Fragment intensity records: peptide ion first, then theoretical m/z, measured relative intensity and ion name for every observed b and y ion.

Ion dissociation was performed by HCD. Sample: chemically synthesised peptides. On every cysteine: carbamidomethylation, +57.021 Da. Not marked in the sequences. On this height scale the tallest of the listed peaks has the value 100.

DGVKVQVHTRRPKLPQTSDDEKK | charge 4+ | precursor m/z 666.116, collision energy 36
147.11=100% (y1)
173.06=18% (b2)
272.12=11% (b3)
275.21=62% (y2)
400.22=3% (b4)
404.25=26% (y3)
499.29=12% (b5)
501.30=3% (b13³⁺)
519.28=15% (y4)
524.25=6% (y9²⁺)
538.99=3% (b14³⁺)
571.34=3% (b15³⁺)
614.03=9% (b16³⁺)
627.35=5% (b6)
646.02=3% (y16³⁺)
647.71=5% (b17³⁺)
676.72=6% (b18³⁺)
679.04=3% (y17³⁺)
715.06=20% (b19³⁺)
721.34=6% (y6)
721.73=12% (y18³⁺)
726.41=3% (b7)
751.44=6% (b13²⁺)
753.40=31% (b20³⁺)
754.75=38% (y19³⁺)
796.42=14% (b21³⁺)
797.45=45% (y20³⁺)
807.98=6% (b14²⁺)
822.38=9% (y7)
839.12=8% (b22³⁺)
849.48=3% (y22³⁺)
920.54=5% (b16²⁺)
1047.50=3% (y9)
1072.09=8% (b19²⁺)
1129.60=11% (b20²⁺)
1194.12=5% (b21²⁺)

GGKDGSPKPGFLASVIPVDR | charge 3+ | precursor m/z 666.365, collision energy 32
175.12=20% (y1)
243.15=6% (b3)
243.64=10% (y4²⁺)
290.15=1% (y2)
300.18=4% (y5²⁺)
358.17=17% (b4)
389.21=3% (y3)
415.19=3% (b5)
486.27=100% (y4)
502.23=21% (b6)
514.76=5% (b11²⁺)
571.30=12% (b12²⁺)
599.35=43% (y5)
606.82=10% (b13²⁺)
635.86=10% (y12²⁺)
650.34=13% (b14²⁺)
698.42=21% (y6)
699.87=10% (b15²⁺)
727.37=11% (b8)
748.44=11% (y14²⁺)
756.41=4% (b16²⁺)
785.45=52% (y7)
791.95=2% (y15²⁺)
820.46=11% (y16²⁺)
856.49=48% (y8)
877.98=22% (y17²⁺)
881.45=1% (b10)
969.57=11% (y9)
1028.52=5% (b11)
1116.64=2% (y10)
1141.60=4% (b12)
1173.66=4% (y11)
1212.64=3% (b13)
1270.72=19% (y12)
1299.67=1% (b14)
1398.74=3% (b15)
1511.82=1% (b16)

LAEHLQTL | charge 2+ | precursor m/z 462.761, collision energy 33
132.10=72% (y1)
185.13=30% (b2)
233.15=71% (y2)
314.17=1% (b3)
346.69=7% (b6²⁺)
361.21=11% (y3)
397.21=10% (b7²⁺)
451.23=100% (b4)
474.29=2% (y4)
564.31=63% (b5)
611.35=7% (y5)
692.37=52% (b6)
740.39=7% (y6)
793.42=27% (b7)
811.43=17% (y7)

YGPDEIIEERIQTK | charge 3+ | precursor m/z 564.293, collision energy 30
147.11=7% (y1)
221.09=17% (b2)
248.16=7% (y2)
387.73=12% (y6²⁺)
452.25=3% (y7²⁺)
489.30=1% (y4)
508.79=16% (y8²⁺)
565.33=23% (y9²⁺)
629.85=33% (y10²⁺)
645.40=3% (y5)
687.37=50% (y11²⁺)
735.89=62% (y12²⁺)
764.40=100% (y13²⁺)
774.45=6% (y6)
903.49=16% (y7)
1016.57=17% (y8)
1129.66=5% (y9)

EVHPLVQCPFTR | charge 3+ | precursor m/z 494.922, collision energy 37
175.12=20% (y1)
229.12=2% (b2)
260.65=11% (y4²⁺)
276.17=11% (y2)
340.66=1% (y5²⁺)
366.18=39% (b3)
402.22=1% (b7²⁺)
423.24=19% (y3)
463.23=4% (b4)
520.29=100% (y4)
559.29=7% (y9²⁺)
576.31=23% (b5)
675.38=21% (b6)
680.32=25% (y5)
803.44=10% (b7)
808.38=5% (y6)

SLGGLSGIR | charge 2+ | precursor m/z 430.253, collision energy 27
175.12=2% (y1)
201.12=21% (b2)
258.14=3% (b3)
315.17=2% (b4)
345.22=3% (y3)
386.74=2% (y8²⁺)
432.26=12% (y4)
545.34=3% (y5)
602.36=8% (y6)
659.38=100% (y7)

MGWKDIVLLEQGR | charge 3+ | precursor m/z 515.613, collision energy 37
175.12=13% (y1)
189.07=3% (b2)
232.14=12% (y2)
360.20=47% (y3)
375.15=7% (b3)
489.24=87% (y4)
503.24=5% (b4)
602.33=100% (y5)
618.27=24% (b5)
715.41=61% (y6)
731.35=36% (b6)
814.48=6% (y7)
830.42=29% (b7)
927.56=2% (y8)
943.51=8% (b8)
1042.59=5% (y9)

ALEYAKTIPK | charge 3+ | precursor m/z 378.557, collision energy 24
147.11=11% (y1)
185.13=26% (b2)
244.17=71% (y2)
293.70=3% (y5²⁺)
314.17=3% (b3)
329.22=6% (y6²⁺)
357.25=5% (y3)
410.75=42% (y7²⁺)
458.30=12% (y4)
475.27=100% (y8²⁺)
531.81=85% (y9²⁺)
586.39=12% (y5)
657.43=31% (y6)
777.41=3% (b7)
820.49=28% (y7)
949.54=5% (y8)

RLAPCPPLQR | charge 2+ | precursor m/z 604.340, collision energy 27
175.12=100% (y1)
270.19=9% (b2)
299.66=4% (b5²⁺)
303.18=7% (y2)
341.23=28% (b3)
348.19=19% (b6²⁺)
396.71=18% (b7²⁺)
434.23=22% (y7²⁺)
469.75=5% (y8²⁺)
598.31=94% (b5)
610.37=35% (y5)
695.37=10% (b6)
867.45=48% (y7)
905.50=46% (b8)
938.49=28% (y8)
1033.56=90% (b9)
1051.57=57% (y9)

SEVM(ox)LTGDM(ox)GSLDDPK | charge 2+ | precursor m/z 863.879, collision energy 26
147.11=4% (y1)
217.08=28% (b2)
244.17=98% (y2)
316.15=30% (b3)
359.19=14% (y3)
463.19=60% (b4)
474.22=11% (y4)
576.27=33% (b5)
587.30=10% (y5)
632.79=5% (y12²⁺)
677.32=24% (b6)
706.31=43% (y13²⁺)
731.36=21% (y7)
734.34=3% (b7)
755.84=43% (y14²⁺)
849.37=5% (b8)
878.39=18% (y8)
993.42=18% (y9)
996.40=4% (b9)
1050.44=96% (y10)
1053.42=1% (b10)
1140.45=2% (b11)
1151.49=100% (y11)
1253.54=2% (b12)
1264.57=46% (y12)
1368.57=4% (b13)
1411.61=11% (y13)
1483.59=11% (b14)

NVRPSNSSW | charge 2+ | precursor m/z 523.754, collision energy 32
205.10=89% (y1)
214.12=9% (b2)
292.13=33% (y2)
334.68=2% (b6²⁺)
370.22=30% (b3)
378.19=4% (b7²⁺)
554.30=7% (b5)
668.35=37% (b6)
677.29=8% (y6)
755.38=41% (b7)
833.39=25% (y7)
842.41=100% (b8)

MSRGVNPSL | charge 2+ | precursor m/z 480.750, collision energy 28
132.10=8% (y1)
219.13=3% (y2)
316.19=26% (y3)
323.16=8% (b6²⁺)
371.69=21% (b7²⁺)
375.18=2% (b3)
415.20=18% (b8²⁺)
430.23=2% (y4)
531.27=9% (b5)
645.31=100% (b6)
742.42=1% (y7)
829.40=13% (b8)

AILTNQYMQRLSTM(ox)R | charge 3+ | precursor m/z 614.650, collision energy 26
175.12=2% (y1)
185.13=25% (b2)
298.21=6% (b3)
399.26=1% (b4)
454.24=3% (y7²⁺)
519.76=3% (y8²⁺)
601.29=8% (y9²⁺)
665.32=9% (y10²⁺)
722.35=34% (y11²⁺)
772.87=74% (y12²⁺)
804.43=3% (b7)
829.41=100% (y13²⁺)

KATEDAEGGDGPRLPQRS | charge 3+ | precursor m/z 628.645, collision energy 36
106.05=2% (y1)
200.14=9% (b2)
301.19=2% (b3)
430.23=1% (b4)
455.76=100% (y8²⁺)
487.26=9% (y4)
541.79=1% (y10²⁺)
545.26=3% (b5)
570.30=15% (y11²⁺)
600.35=3% (y5)
616.29=1% (b6)
634.82=6% (y12²⁺)
670.34=27% (y13²⁺)
727.85=18% (y14²⁺)
745.34=1% (b7)
792.37=13% (y15²⁺)
842.90=34% (y16²⁺)
878.42=31% (y17²⁺)
910.52=2% (y8)
974.41=4% (b10)